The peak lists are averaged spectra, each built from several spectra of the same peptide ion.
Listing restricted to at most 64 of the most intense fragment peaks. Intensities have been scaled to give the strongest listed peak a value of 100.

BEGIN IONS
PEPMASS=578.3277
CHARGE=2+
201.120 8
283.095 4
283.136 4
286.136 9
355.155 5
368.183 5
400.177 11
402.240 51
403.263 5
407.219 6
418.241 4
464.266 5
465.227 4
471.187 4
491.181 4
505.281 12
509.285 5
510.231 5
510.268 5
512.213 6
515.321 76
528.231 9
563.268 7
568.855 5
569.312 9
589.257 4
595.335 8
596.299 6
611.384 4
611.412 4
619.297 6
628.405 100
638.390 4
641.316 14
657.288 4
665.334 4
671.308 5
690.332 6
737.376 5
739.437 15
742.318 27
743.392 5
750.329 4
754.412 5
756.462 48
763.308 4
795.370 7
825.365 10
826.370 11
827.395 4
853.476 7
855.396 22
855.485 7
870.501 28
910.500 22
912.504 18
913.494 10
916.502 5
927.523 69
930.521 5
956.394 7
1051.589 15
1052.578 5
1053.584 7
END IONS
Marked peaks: 201.120 [a2], 286.136 [b3], 400.177 [b4], 402.240 [y4], 464.266 [y9^2], 515.321 [y5], 528.231 [b5], 569.312 [precursor-18^2], 611.384 [y6-17], 628.405 [y6], 641.316 [b6], 737.376 [b7-17], 739.437 [y7-17], 756.462 [y7], 853.476 [y8-17], 870.501 [y8], 910.500 [y9-17], 927.523 [y9]
Ranked matches:
  DLGNQLLGGLR [99%]
Explained intensity: 60% | Order not shown by the fragments: D1-L2, G8-R11

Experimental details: Sample organism: Zea mays. The fragmentation method was CID.